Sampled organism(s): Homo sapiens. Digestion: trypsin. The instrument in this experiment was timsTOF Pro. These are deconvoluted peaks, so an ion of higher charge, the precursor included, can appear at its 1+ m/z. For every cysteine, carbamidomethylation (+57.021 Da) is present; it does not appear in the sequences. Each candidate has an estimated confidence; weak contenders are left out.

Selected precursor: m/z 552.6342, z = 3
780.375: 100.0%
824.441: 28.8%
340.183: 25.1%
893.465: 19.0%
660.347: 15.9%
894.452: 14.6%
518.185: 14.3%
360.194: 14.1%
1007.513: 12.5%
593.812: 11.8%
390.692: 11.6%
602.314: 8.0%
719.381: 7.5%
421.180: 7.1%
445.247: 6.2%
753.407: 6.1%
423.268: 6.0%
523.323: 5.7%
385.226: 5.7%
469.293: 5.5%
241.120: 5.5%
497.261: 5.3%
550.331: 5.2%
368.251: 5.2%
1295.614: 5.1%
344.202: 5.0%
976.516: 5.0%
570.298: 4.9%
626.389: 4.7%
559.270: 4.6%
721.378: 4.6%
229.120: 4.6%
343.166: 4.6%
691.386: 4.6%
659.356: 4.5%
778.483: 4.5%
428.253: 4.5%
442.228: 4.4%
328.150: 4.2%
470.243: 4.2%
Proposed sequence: [Delta:H(2)C(2)]-VDVIPVNLPGEHGQR [probable]
Theoretical neutral mass: 1654.8791 Da
Error: +1.0 ppm
Intensity explained: 53%
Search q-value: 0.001
Species: Homo sapiens
Interpreted peaks: {"360.194": "y(3)", "497.261": "y(4)", "780.375": "y(7)", "390.692": "y(7)++", "893.465": "y(8)", "1007.513": "y(9)", "602.314": "y(11)++", "241.120": "b(2)", "340.183": "b(3)", "550.331": "b(5)", "343.166": "y(3)-NH3", "593.812": "y(11)-NH3++"}